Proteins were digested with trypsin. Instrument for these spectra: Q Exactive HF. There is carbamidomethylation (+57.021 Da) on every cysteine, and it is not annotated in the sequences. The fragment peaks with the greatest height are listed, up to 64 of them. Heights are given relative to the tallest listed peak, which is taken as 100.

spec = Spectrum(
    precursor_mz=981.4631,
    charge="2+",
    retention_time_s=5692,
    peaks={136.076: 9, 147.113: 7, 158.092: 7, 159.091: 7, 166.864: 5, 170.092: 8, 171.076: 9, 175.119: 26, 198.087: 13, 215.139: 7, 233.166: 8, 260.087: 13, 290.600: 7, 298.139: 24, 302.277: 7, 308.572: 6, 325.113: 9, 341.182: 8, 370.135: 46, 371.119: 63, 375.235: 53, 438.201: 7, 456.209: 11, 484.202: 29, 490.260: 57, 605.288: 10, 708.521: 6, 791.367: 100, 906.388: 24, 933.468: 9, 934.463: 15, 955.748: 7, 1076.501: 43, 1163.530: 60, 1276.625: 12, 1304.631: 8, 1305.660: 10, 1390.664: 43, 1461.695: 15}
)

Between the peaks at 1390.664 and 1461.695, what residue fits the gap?
gap=71.031; residue=alanine (A); residue mass=71.037

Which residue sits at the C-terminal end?
R, arginine.

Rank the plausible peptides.
QSGDLANLSGLDWDDLSR, 99%

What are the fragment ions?
158.092 = y1-NH3+; 159.091 = imm W; 175.119 = y1+; 198.087 = b2-H2O+; 260.087 = SGD internal; 370.135 = b4-H2O+; 371.119 = b4-NH3+; 375.235 = y3+; 484.202 = b5-NH3+; 490.260 = y4+; 605.288 = y5+; 791.367 = y6+; 906.388 = y7+; 1076.501 = y9+; 1163.530 = y10+; 1276.625 = y11+; 1390.664 = y12+; 1461.695 = y13+

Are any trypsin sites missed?
Missed cleavages: none.

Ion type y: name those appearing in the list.
y1, y3, y4, y5, y6, y7, y9, y10, y11, y12 and y13.